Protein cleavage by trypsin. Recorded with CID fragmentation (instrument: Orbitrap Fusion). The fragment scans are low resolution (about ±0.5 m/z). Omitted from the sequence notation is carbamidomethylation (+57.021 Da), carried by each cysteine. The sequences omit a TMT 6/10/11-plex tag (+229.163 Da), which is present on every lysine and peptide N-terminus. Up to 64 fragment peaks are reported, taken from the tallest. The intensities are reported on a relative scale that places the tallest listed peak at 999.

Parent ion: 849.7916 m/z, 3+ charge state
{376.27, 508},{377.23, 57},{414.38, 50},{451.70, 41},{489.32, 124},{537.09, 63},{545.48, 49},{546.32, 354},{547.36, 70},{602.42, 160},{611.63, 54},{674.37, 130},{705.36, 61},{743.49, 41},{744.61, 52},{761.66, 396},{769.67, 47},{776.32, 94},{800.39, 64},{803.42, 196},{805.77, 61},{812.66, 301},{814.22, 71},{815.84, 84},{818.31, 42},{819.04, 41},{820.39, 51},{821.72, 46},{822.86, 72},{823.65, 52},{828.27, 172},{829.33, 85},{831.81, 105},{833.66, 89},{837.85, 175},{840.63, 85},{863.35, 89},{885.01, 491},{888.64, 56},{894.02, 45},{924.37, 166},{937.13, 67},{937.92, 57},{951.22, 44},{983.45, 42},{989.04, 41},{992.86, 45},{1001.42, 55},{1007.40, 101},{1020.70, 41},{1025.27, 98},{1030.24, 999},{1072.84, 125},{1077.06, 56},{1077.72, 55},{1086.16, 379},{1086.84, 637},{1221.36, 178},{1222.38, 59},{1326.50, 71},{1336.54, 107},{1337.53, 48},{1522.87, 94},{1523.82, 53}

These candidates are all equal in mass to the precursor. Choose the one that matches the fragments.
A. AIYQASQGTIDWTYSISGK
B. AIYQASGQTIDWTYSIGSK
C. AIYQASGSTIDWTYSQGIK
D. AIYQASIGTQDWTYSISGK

C, that is, AIYQASGSTIDWTYSQGIK.

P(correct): 99%
Peak assignments:
376.27: y(1)+
489.32: y(2)+
546.32: y(3)+
674.37: y(4)+
924.37: y(6)+
1025.27: y(7)+
1326.50: y(9)+
814.22: y(12)++
705.36: b(4)+
776.32: b(5)+
863.35: b(6)+
1007.40: b(8)+
1221.36: b(10)+
1336.54: b(11)+
812.66: b(13)++
894.02: b(14)++
1001.42: b(16)++
1030.24: b(17)++
1086.84: b(18)++
602.42: b(10)-H2O++
803.42: b(13)-H2O++
885.01: b(14)-H2O++
377.23: y(1)+ iso1
547.36: y(3)+ iso1
1222.38: b(10)+ iso1
1337.53: b(11)+ iso1